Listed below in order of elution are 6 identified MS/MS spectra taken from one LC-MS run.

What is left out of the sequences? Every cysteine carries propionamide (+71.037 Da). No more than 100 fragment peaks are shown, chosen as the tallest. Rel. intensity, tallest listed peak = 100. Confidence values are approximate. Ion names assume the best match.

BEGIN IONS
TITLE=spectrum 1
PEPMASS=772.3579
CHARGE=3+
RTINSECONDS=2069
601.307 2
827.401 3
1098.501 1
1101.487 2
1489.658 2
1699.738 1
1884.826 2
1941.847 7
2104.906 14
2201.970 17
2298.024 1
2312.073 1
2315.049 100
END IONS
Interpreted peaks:
601.307 y6+
827.401 y8+ +PE
1098.501 y10+ +PC
1699.738 y14+
1884.826 y16+ +GQ
1941.847 y17+ +G
2104.906 y18+ +Y
2201.970 y19+ +P
1101.487 y19++
2315.049 parent+
Match: LPYGGQCRPCPCPEGPGSQR
Confidence: probable, 90%
Lower-ranked matches: none in contention

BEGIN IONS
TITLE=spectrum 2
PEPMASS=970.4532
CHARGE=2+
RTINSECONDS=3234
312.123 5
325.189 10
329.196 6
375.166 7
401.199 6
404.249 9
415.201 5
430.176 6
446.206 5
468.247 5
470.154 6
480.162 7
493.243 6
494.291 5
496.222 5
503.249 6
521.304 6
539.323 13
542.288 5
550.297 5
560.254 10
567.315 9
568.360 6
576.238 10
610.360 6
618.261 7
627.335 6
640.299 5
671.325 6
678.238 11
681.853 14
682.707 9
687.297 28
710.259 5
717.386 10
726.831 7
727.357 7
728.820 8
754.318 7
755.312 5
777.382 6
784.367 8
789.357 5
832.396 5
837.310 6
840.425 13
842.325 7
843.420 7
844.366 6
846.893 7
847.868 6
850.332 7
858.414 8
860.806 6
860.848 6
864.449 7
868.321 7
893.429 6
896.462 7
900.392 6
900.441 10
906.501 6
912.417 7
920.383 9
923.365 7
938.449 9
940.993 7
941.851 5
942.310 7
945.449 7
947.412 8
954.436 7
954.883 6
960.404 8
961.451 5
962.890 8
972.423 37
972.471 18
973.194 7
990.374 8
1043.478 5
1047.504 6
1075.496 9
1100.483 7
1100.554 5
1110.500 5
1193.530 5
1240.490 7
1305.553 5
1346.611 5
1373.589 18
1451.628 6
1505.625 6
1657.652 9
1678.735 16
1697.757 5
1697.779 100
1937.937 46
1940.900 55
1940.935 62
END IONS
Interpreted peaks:
503.249 y4+
560.254 y5+ +G
972.423 y9+
1043.478 y10+ +A
1100.483 y11+ +G
1373.589 y13+ +CV
687.297 y13++
1697.779 y16+ +PQV
468.247 b4+
567.315 b5+ +V
840.425 b7+ +CV
550.297 b5-NH3+
539.323 a5+
961.451 parent-H2O++
325.189 int. PQV
Match: ELPQVCVGAEGPEGPGCR
Confidence: probable, 90%
Lower-ranked matches: none in contention

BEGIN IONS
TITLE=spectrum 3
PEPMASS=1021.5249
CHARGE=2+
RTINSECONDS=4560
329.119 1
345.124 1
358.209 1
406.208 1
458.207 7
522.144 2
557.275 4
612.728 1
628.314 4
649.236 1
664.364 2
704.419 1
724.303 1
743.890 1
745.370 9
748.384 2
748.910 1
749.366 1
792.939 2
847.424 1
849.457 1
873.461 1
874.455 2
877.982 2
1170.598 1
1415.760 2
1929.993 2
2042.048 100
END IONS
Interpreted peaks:
745.370 y6+
873.461 y7+ +K
664.364 y11++
792.939 y14++ +VAS
877.982 y16++ +GL
345.124 b3+ +(+42.01)-ACG
458.207 b4+ +L
557.275 b5+ +V
628.314 b6+ +A
2042.048 parent+
Match: (+42.01)-ACGLVASNLNLKPGECLR
Confidence: probable, 90%
Lower-ranked matches: none in contention

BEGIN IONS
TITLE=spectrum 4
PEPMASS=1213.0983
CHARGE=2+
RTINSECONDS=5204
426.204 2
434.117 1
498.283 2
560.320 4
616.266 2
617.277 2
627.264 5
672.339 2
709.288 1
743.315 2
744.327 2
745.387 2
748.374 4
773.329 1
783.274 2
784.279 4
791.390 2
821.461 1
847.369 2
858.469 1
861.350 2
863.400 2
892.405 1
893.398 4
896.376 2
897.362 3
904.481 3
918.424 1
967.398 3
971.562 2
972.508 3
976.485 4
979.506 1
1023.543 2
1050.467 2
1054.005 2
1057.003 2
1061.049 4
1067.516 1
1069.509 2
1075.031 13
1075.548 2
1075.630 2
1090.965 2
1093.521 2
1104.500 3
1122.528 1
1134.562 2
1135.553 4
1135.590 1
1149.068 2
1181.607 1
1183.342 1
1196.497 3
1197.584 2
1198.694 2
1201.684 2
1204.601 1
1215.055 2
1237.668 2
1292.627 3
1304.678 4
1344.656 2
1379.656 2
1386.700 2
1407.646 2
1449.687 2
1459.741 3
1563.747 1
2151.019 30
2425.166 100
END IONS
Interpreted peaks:
560.320 y5+
748.374 y7+ +GM
863.400 y8+ +D
976.485 y9+ +I
1134.562 y11+ +SA
1304.678 y13+ +GI
1075.031 y20++
892.405 b7+
1449.687 b13+
1104.500 b9-NH3+
1204.601 parent-NH3++
2425.166 parent+
Match: IYPEEM(+15.99)IQTGISAIDGMNSIAR
Confidence: probable, 90%
Lower-ranked matches: none in contention

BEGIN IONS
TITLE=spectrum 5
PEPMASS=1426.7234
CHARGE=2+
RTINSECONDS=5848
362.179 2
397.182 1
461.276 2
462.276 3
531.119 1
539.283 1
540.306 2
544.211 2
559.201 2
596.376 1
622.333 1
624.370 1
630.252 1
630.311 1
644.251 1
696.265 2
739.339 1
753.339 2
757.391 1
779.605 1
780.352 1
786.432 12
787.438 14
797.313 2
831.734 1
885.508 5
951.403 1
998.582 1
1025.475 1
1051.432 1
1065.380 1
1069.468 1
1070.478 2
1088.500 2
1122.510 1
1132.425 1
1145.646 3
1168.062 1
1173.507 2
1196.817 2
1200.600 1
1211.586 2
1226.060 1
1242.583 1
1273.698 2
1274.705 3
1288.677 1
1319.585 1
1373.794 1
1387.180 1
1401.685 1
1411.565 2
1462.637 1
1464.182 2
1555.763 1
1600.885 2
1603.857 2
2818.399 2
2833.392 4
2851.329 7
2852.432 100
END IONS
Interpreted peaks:
461.276 y5+
786.432 y8+ +PID
885.508 y9+ +V
998.582 y10+ +L
1145.646 y11+ +F
1273.698 y12+ +Q
1600.885 y15+ +NNV
696.265 b6+
797.313 b7+ +T
951.403 b9-H2O+
1051.432 b10-NH3+
1462.637 b14-H2O+
2852.432 parent+
Match: YNTDAMTTAVALNNVQFLVPIDGGVTK
Confidence: probable, 90%
Lower-ranked matches: none in contention

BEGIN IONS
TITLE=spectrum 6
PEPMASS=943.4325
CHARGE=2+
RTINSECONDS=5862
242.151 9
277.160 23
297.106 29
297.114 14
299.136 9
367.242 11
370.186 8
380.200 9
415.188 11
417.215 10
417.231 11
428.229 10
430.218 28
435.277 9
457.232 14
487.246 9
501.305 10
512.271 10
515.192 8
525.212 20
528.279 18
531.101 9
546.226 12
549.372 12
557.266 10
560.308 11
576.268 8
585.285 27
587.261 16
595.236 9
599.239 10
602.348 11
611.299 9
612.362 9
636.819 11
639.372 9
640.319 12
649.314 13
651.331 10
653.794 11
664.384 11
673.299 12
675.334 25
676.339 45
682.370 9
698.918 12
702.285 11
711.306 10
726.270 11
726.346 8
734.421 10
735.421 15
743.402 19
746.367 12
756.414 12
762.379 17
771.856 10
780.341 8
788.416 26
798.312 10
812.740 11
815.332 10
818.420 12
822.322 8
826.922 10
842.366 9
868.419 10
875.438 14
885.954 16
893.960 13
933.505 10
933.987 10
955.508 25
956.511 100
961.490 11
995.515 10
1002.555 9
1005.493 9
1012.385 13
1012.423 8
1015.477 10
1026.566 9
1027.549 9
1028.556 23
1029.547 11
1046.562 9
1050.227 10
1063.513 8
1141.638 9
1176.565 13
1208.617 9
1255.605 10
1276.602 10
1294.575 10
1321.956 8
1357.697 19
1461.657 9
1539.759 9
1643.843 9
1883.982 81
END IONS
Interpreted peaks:
297.106 y2+ +DY
525.212 y4+ +VE
711.306 y5+ +W
457.232 b4+
675.334 b6+ +AF
788.416 b7+ +I
875.438 b8+ +S
Match: EVIDAFISENGWVEDY
Confidence: probable, 90%
Lower-ranked matches: none in contention

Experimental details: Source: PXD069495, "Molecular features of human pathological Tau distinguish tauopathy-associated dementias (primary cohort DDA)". Sample organism: Homo sapiens. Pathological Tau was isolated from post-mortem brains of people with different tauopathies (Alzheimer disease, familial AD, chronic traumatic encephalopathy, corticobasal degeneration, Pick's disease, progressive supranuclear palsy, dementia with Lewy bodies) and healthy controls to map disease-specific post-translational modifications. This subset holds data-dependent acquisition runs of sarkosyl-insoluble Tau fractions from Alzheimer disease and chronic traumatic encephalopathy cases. Recorded for this sample: material: cerebral cortex; clinical group: Alzheimer disease; extract: sarkosyl-insoluble fraction. Digested with trypsin. Instrument used: timsTOF Pro.